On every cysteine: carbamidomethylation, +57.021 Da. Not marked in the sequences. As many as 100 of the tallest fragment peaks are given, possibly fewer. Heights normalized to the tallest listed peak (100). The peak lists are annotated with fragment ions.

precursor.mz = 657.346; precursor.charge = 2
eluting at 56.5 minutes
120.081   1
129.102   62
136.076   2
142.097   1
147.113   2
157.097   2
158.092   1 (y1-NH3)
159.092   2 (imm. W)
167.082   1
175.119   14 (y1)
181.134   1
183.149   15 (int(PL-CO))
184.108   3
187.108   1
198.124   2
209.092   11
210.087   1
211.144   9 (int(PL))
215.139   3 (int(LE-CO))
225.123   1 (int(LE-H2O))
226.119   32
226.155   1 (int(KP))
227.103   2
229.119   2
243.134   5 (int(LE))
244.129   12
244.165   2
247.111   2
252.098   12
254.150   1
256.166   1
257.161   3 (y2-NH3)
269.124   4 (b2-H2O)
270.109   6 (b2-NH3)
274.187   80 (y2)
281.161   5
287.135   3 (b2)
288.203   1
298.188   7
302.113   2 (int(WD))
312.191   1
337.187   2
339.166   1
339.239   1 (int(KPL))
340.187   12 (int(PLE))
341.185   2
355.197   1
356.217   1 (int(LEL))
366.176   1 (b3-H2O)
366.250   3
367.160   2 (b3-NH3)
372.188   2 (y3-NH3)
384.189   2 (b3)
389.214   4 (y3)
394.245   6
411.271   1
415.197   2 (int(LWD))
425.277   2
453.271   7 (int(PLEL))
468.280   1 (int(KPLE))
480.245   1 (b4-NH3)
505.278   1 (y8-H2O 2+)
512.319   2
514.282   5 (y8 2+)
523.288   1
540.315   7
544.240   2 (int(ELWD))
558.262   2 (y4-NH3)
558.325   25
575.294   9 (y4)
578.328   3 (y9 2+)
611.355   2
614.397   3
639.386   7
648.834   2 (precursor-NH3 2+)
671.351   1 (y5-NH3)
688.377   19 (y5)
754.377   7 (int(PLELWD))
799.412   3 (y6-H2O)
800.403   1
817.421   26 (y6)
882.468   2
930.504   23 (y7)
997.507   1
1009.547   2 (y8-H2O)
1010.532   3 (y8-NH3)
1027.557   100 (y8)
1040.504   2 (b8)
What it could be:
  [Carbamyl]-DKPLELWDVR, probability 0.99
Mods: carbamylation on the N-terminus | Theoretical neutral mass: 1312.6776 Da | Explained intensity: 62% | Cleavages seen: 9 of 9 | Protein: WD repeat-containing protein 11 (WDR11, Q9BZH6) | Residues: 589-598 | Taxon: Homo sapiens

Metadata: This sample is of Homo sapiens origin. Experimental condition: clinical group: histologically normal; time: adult; material: monocytes; extract: basic reversed-phase peptide fractionation; method: basic reversed-phase fractionation, LTQ Orbitrap Elite; fraction: 09. Digestion of the proteins employed trypsin. These are HCD spectra.